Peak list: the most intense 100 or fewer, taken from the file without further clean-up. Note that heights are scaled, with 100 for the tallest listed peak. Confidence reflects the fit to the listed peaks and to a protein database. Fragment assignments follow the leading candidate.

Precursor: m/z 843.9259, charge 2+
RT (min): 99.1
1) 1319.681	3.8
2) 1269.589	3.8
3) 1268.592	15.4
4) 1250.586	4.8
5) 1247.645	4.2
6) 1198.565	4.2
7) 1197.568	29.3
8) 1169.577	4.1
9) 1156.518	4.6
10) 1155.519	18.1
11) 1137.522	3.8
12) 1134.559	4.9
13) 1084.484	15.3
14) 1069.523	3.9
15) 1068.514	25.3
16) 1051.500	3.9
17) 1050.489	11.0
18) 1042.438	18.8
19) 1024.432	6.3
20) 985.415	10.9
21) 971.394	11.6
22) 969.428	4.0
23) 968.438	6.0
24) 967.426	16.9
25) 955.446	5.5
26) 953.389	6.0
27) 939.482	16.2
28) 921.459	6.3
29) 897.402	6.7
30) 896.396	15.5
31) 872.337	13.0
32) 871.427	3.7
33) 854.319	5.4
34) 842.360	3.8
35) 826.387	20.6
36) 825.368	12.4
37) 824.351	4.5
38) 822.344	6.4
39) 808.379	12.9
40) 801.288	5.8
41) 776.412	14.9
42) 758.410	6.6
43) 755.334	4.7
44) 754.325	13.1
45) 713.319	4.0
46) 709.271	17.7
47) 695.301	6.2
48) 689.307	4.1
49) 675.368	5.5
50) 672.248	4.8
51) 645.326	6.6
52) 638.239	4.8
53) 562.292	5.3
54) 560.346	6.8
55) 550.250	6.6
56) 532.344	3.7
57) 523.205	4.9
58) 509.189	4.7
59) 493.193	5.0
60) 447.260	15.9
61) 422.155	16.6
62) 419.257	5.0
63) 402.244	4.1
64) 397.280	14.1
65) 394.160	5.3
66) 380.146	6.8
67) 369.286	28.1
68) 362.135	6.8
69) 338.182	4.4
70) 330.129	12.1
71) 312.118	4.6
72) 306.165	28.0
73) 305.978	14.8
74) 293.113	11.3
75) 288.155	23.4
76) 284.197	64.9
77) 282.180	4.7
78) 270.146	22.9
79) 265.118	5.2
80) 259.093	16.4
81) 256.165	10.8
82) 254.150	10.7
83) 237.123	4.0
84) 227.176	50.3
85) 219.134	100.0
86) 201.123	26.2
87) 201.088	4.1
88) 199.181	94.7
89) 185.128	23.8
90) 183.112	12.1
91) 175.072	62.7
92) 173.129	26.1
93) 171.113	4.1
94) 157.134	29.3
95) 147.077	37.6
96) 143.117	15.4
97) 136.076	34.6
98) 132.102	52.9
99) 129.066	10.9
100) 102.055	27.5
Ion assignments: 132.102 is y1 | 219.134 is y2 | 306.165 is y3 | 419.257 is y4 | 227.176 is b2 | 284.197 is b3 | 397.280 is b4 | 560.346 is b5 | 675.368 is b6 | 776.412 is b7 | 939.482 is b8 | 1068.514 is b9 | 1197.568 is b10 | 1268.592 is b11 | 201.123 is y2-H2O | 288.155 is y3-H2O | 758.410 is b7-H2O | 921.459 is b8-H2O | 1250.586 is b11-H2O | 199.181 is a2 | 369.286 is a4 | 1169.577 is a10 | 143.117 is internal IG-CO | 147.077 is internal SS-CO | 157.134 is internal AL-CO | 171.113 is internal IG | 175.072 is internal SS | 185.128 is internal AL | 201.088 is internal EA | 237.123 is internal TY-CO | 259.093 is internal EE | 265.118 is internal TY | 293.113 is internal YE | 312.118 is internal EEA-H2O | 330.129 is internal EEA | 362.135 is internal YDT-H2O | 380.146 is internal YDT | 394.160 is internal TYE | 422.155 is internal YEE | 447.260 is internal IGIY | 493.193 is internal YEEA | 509.189 is internal DTYE | 523.205 is internal TYEE | 102.055 is Imm-E | 136.076 is Imm-Y | 1069.523 is b9 M+1 | 1198.565 is b10 M+1 | 1269.589 is b11 M+1
Assignment: IIGIYDTYEEALSSL (99%)
Modifications: none; Elemental formula: C77H119N15O27; Precursor mass error: -1.6 ppm; Matched intensity: 68%; Cleavages seen: 13 of 14; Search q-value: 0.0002; Protein match: Anti-sigma F factor antagonist (spoIIAA, Q189W5); Location: 97-111; Species: Clostridioides difficile; Observed mass: 1685.837 Da

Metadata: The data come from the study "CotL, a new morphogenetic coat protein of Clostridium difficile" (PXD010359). The biological material was derived from Clostridioides difficile 630. Experimental condition: strain: 630; material: spores; extract: total spore proteins, urea 8 M. Proteolysis: trypsin. Instrument used: Q Exactive HF. Fragmentation used: HCD.